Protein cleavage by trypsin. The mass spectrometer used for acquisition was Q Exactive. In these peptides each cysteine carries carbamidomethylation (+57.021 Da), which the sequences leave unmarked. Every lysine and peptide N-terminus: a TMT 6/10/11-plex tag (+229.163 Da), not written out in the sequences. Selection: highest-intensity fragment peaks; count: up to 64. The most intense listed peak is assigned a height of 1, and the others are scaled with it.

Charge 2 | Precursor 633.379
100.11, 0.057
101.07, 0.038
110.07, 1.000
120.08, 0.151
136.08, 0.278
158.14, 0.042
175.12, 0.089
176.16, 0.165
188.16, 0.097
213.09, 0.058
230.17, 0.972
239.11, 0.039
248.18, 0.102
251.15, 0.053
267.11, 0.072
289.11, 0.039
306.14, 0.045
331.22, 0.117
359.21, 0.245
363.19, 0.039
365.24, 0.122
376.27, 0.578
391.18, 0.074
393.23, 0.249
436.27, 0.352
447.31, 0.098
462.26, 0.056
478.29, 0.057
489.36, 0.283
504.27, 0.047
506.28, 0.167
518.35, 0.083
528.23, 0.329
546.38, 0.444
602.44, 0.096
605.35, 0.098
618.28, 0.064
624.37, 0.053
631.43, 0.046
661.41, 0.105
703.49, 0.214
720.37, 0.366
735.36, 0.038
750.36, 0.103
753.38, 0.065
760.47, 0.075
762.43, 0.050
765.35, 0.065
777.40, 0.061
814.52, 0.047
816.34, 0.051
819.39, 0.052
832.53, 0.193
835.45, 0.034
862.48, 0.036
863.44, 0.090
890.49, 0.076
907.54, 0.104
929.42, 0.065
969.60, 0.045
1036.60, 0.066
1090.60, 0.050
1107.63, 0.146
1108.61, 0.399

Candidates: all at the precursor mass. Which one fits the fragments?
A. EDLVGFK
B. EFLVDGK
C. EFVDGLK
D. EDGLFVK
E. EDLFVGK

Option C, EFVDGLK. Looking at matched b and y ions, we get 4 for A, 6 for B, 12 for C, 4 for D and 4 for E.

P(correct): 99%
Annotated peaks: 376.27 is y1, 489.36 is y2, 546.38 is y3, 661.41 is y4, 760.47 is y5, 907.54 is y6, 359.21 is b1, 506.28 is b2, 605.35 is b3, 720.37 is b4, 777.40 is b5, 890.49 is b6, 331.22 is a1, 478.29 is a2, 862.48 is a6, 624.37 is precursor-H2O^2, 120.08 is Imm-F, 230.17 is cleaved tag